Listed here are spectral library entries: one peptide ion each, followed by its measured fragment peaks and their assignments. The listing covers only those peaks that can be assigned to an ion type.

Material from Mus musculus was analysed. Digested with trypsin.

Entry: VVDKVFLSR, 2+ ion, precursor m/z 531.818
(112.088, 58) "imm R-NH3";
(120.081, 568) "imm F";
(158.092, 93) "y1-NH3";
(171.149, 740) "a2";
(175.119, 588) "y1";
(199.144, 185) "b2";
(244.129, 291) "internal DK";
(245.127, 52) "y2-NH3";
(262.152, 70) "y2";
(314.172, 53) "b3";
(343.199, 93) "internal VDK";
(375.236, 262) "y3";
(432.751, 209) "y7²⁺";
(442.267, 80) "b4";
(482.284, 208) "y8²⁺";
(522.303, 719) "y4";
(541.335, 88) "b5";
(621.372, 742) "y5";
(749.467, 331) "y6";
(847.474, 50) "y7-NH3";
(864.493, 1000) "y7";
(963.557, 105) "y8"
How sure: near certain